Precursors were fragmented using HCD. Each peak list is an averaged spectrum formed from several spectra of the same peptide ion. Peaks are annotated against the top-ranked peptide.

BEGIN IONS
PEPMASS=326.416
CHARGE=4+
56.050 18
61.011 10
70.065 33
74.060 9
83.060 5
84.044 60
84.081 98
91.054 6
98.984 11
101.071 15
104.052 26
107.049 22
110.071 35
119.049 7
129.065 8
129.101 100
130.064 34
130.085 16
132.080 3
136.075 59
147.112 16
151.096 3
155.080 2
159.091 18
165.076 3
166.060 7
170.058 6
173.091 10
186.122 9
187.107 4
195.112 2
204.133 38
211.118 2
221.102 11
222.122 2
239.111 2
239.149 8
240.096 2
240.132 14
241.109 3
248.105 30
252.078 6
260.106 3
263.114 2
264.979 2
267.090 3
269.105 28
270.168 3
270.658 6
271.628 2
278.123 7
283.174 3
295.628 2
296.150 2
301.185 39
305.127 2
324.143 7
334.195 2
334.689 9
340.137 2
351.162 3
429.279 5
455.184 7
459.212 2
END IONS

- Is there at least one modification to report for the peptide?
  No, there is none to report.

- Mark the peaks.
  {"147.112": "y1", "74.060": "y1++", "204.133": "y2", "301.185": "y3", "151.096": "y3++", "429.279": "y4", "269.105": "b2", "455.184": "b3", "129.101": "y1-H2O", "130.085": "y1-NH3", "186.122": "y2-H2O", "187.107": "y2-NH3", "283.174": "y3-H2O", "270.658": "y5-NH3++", "334.689": "y6-NH3++", "241.109": "a2", "70.065": "imm. P", "84.044": "imm. Q-NH3", "84.081": "imm. K-NH3", "101.071": "imm. Q", "104.052": "imm. M", "110.071": "imm. H", "136.075": "imm. Y", "159.091": "imm. W"}

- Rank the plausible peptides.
  #1 MHWYQQKPGK (prob. 99%)

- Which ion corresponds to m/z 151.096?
  The peak at m/z 151.096 is y3++: the last 3 residues (PGK), charge 2+.